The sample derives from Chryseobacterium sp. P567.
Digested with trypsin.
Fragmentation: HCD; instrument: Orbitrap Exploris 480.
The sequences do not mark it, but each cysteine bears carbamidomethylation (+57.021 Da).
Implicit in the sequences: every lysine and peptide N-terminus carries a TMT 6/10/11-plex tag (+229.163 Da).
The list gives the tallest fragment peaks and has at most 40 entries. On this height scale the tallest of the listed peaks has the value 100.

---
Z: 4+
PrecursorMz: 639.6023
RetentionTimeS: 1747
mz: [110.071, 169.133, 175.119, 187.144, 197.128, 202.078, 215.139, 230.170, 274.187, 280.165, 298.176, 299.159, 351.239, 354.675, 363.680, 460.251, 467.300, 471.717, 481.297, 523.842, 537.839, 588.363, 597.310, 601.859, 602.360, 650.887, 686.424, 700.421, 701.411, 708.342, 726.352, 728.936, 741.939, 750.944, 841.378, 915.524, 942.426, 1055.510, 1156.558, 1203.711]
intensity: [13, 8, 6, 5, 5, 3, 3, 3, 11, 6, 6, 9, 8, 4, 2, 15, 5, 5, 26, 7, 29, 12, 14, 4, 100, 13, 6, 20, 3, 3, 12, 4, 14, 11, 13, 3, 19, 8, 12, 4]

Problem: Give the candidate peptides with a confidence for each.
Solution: GGKPYLEPVTLTDEHGEVR
Posterior probability: 99%
Runners-up: none found

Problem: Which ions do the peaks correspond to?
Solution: y1 = 175.119; y2 = 274.187; y4 = 460.251; y5 = 597.310; y5 2+ = 299.159; y6 = 726.352; y6 2+ = 363.680; y7 = 841.378; y8 = 942.426; y8 2+ = 471.717; y9 = 1055.510; y10 = 1156.558; b3 2+ = 351.239; b5 2+ = 481.297; b6 2+ = 537.839; b7 = 1203.711; b7 2+ = 602.360; b8 2+ = 650.887; b9 2+ = 700.421; b10 2+ = 750.944; b13 2+ = 915.524; y6-H2O = 708.342; y6-H2O 2+ = 354.675; b10-H2O 2+ = 741.939; internal PV-CO = 169.133; internal TL-CO = 187.144; internal PV = 197.128; internal TL = 215.139; internal PVT-H2O = 280.165; internal PVT = 298.176; immonium H = 110.071; cleaved tag = 230.170

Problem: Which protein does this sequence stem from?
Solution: 4-hydroxyphenylpyruvate dioxygenase (hppD, A0AAD0YVN4, Chryseobacterium indologenes), residues 116 to 134.